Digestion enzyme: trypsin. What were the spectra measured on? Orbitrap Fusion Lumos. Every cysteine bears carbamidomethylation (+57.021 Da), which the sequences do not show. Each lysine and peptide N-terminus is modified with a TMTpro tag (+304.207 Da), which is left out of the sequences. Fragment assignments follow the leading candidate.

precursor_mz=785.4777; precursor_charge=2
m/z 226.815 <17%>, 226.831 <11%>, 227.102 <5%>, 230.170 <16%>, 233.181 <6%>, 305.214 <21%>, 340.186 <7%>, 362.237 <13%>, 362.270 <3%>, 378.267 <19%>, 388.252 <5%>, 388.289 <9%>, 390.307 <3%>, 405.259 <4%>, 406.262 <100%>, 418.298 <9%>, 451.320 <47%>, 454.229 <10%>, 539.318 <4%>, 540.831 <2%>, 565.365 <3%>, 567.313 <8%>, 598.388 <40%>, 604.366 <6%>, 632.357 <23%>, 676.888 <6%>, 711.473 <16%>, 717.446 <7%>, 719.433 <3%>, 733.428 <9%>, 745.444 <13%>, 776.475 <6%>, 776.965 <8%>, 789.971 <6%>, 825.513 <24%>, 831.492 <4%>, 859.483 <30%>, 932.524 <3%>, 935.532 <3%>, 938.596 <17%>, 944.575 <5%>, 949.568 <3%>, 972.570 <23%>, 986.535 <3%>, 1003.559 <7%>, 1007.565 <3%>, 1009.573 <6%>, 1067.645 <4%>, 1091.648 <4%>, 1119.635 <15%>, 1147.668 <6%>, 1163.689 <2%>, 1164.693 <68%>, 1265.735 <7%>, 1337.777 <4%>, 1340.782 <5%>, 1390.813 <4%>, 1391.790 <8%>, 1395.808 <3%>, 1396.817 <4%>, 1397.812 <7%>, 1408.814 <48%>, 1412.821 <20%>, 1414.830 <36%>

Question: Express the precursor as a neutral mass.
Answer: 1568.941 Da [(m/z − 1.00728) × 2].

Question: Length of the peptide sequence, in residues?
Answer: The peptide is 8 residues long.

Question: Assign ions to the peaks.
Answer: 451.320 [y1 +K]; 598.388 [y2 +F]; 711.473 [y3 +L]; 825.513 [y4 +N]; 938.596 [y5 +L]; 1067.645 [y6 +E]; 1164.693 [y7 +P]; 406.262 [b1 +T]; 632.357 [b3 +PE]; 745.444 [b4 +L]; 859.483 [b5 +N]; 972.570 [b6 +L]; 1119.635 [b7 +F]; 1147.668 [y7-NH3]; 378.267 [a1]; 604.366 [a3]; 717.446 [a4]; 831.492 [a5]; 944.575 [a6]; 1091.648 [a7]; 776.475 [precursor-H2O++]; 776.965 [precursor-NH3++]; 227.102 [int PE]; 340.186 [int PEL]; 454.229 [int PELN]; 567.313 [int PELNL]; 305.214 [tag ion]

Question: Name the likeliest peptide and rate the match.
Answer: TPELNLFK
Confidence in the match: 99%

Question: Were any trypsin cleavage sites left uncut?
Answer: None present.

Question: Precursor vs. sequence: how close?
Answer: Referenced to the computed m/z of 785.4784, the error is -0.9 ppm.

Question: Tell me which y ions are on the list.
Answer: y1, y2, y3, y4, y5, y6 and y7.